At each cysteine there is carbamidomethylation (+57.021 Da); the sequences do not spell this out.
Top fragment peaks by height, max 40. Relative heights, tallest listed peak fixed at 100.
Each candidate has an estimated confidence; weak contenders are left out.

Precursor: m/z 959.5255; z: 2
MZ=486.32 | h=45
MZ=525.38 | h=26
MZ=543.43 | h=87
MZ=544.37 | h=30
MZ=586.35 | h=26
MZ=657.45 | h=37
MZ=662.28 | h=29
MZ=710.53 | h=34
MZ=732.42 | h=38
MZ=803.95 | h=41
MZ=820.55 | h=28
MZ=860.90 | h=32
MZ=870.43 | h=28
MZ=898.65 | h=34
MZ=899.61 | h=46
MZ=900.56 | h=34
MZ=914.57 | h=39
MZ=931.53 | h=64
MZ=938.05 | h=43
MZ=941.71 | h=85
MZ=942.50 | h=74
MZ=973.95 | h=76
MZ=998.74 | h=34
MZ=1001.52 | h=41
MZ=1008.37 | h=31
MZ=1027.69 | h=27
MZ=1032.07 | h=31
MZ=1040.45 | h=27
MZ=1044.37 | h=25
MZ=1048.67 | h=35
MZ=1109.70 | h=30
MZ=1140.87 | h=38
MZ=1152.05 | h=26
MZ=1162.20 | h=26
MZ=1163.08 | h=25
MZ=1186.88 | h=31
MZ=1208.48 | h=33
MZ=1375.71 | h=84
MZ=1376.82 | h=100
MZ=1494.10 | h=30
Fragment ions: 486.32: y4; 543.43: y5; 899.61: y8; 732.42: b7; 1375.71: b13; 525.38: y5-H2O; 1001.52: b10-H2O; 544.37: y5 isotope
Top candidate: [Delta:H(2)C(2)]-FGLVAFASSLDQIGPLTR (low, 40%)
Measured neutral mass: 1917.036 Da

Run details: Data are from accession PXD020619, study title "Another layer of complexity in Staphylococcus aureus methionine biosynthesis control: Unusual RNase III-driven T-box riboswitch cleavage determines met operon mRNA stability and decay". The sample comes from Staphylococcus aureus subsp. aureus str. Newman. The proteins underwent trypsin digestion. Low-resolution MS/MS; allow 0.5 m/z on fragment masses.